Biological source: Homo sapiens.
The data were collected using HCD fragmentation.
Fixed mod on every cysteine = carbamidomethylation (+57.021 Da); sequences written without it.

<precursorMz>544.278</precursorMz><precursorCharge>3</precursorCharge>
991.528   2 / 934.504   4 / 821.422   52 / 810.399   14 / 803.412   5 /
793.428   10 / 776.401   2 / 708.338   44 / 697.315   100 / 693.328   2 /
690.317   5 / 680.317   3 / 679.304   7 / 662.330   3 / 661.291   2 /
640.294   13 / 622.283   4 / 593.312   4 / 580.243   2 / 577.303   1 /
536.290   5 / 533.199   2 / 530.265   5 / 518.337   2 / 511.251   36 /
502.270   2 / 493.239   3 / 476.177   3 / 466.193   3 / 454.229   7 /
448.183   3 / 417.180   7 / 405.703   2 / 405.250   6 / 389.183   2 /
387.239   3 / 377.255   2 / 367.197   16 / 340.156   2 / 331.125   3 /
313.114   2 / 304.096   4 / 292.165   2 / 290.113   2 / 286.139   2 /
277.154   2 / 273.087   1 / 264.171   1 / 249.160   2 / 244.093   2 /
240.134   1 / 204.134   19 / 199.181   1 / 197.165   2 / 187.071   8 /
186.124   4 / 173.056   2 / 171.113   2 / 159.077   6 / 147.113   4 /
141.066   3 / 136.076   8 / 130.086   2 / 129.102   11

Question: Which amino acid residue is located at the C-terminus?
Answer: K = lysine.

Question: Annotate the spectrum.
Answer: 147.113 y1 +K; 204.134 y2 +G; 367.197 y3 +Y; 454.229 y4 +S; 511.251 y5 +G; 640.294 y6 +E; 697.315 y7 +G; 810.399 y8 +L; 405.703 y8²⁺; 292.165 b2 +KY; 405.250 b3 +L; 536.290 b4 +M; 593.312 b5 +G; 708.338 b6 +D; 821.422 b7 +L; 934.504 b8 +L; 991.528 b9 +G; 129.102 y1-H2O; 130.086 y1-NH3; 186.124 y2-H2O; 493.239 y5-H2O; 622.283 y6-H2O; 679.304 y7-H2O; 340.156 y7-H2O²⁺; 387.239 b3-H2O; 803.412 b7-H2O; 264.171 a2; 377.255 a3; 793.428 a7; 159.077 int(GE-CO); 171.113 int(LG); 173.056 int(GD); 187.071 int(GE); 244.093 int(GEG); 249.160 int(YL-CO); 277.154 int(YL); 286.139 int(GDL); 304.096 int(MGD); 331.125 int(GEGS); 417.180 int(LMGD); 136.076 imm Y

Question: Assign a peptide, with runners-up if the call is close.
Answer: KYLMGDLLGEGSYGK, probability 0.99

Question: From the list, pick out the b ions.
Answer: b2, b3, b4, b5, b6, b7, b8 and b9.

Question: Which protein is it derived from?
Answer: Serine/threonine-protein kinase STK11 (STK11, Q15831), residues 48 to 62.

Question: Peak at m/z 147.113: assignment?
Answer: The peak at m/z 147.113 is the ion y1, which here means the last residue (K), charge 1+.